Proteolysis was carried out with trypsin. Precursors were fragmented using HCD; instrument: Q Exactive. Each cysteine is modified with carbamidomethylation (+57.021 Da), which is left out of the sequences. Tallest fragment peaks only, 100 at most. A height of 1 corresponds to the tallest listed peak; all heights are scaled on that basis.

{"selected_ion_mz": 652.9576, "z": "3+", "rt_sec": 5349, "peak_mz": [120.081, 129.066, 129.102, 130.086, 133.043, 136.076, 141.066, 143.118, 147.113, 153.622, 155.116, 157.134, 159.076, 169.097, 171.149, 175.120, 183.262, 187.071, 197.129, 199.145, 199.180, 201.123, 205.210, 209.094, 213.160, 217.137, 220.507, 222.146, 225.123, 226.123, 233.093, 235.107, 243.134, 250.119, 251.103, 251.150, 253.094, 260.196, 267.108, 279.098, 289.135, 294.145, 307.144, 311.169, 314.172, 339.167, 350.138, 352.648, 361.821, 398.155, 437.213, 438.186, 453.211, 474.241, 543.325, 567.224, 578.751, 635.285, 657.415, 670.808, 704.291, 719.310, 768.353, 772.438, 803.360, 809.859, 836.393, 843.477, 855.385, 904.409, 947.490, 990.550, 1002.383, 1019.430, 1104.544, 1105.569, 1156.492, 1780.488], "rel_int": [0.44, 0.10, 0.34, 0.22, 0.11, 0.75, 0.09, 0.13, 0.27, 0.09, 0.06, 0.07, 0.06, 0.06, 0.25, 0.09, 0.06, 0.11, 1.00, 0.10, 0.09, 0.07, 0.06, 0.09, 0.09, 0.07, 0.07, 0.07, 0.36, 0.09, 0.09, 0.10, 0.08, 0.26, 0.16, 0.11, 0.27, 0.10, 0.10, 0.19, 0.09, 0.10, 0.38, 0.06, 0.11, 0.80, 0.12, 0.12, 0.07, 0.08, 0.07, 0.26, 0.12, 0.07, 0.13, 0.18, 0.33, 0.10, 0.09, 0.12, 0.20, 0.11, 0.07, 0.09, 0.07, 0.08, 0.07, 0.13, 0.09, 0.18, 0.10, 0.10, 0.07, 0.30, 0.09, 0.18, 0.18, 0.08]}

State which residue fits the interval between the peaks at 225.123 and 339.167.
Difference 114.044, in line with asparagine (N) (residue mass 114.043).

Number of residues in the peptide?
Number of residues: 16.

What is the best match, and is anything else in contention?
  [-17.0265]-QLNYDAIHDTVHEMCK | 99%

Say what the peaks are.
* 129.102 = y1-18
* 130.086 = y1-17
* 133.043 = immonium C(cam)
* 136.076 = immonium Y
* 147.113 = y1
* 159.076 = int DA-28
* 187.071 = int DA
* 197.129 = a2
* 201.123 = int TV
* 225.123 = b2
* 251.103 = int YD-28
* 251.150 = int IH
* 253.094 = int HD
* 267.108 = int HE
* 279.098 = int YD
* 289.135 = y2-18
* 307.144 = y2
* 311.169 = a3
* 339.167 = b3
* 350.138 = int YDA
* 352.648 = y5^2
* 437.213 = int DAIH
* 438.186 = y3
* 453.211 = int HDTV
* 567.224 = y4
* 578.751 = y9^2
* 635.285 = y10^2
* 670.808 = y11^2
* 704.291 = y5
* 719.310 = y12-18^2
* 803.360 = y6
* 809.859 = y13^2
* 904.409 = y7
* 1019.430 = y8
* 1156.492 = y9

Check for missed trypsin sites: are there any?
It has none.